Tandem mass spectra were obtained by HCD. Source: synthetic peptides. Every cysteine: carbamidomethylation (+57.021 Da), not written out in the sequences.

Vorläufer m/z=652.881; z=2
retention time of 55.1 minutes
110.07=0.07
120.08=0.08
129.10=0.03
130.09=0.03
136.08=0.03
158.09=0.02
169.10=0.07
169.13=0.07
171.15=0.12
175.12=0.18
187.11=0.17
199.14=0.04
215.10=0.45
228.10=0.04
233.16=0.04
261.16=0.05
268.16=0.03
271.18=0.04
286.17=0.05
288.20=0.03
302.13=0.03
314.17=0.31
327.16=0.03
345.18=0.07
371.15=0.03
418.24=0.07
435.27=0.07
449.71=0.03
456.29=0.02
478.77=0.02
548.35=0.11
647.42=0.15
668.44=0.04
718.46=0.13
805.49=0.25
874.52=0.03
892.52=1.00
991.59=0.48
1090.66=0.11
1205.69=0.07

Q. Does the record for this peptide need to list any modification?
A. No modifications to list.

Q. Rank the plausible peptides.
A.
  VDVVSSAVIFLR, high

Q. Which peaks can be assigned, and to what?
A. 892.52 = y8; 991.59 = y9; 215.10 = b2; 314.17 = b3; 805.49 = y7; 175.12 = y1; 187.11 = a2; 647.42 = y5; 718.46 = y6; 171.15 = VV-28 internal; 1090.66 = y10; 548.35 = y4; 120.08 = imm. F; 435.27 = y3; 418.24 = y3-17; 1205.69 = y11; 345.18 = VSSA internal; 286.17 = a3; 261.16 = IF internal; 271.18 = y2-17; 233.16 = IF-28 internal; 199.14 = VV internal; 874.52 = y8-18; 288.20 = y2; 158.09 = y1-17

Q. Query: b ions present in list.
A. b2 and b3.

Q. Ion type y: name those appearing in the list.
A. y1, y2, y3, y4, y5, y6, y7, y8, y9, y10 and y11.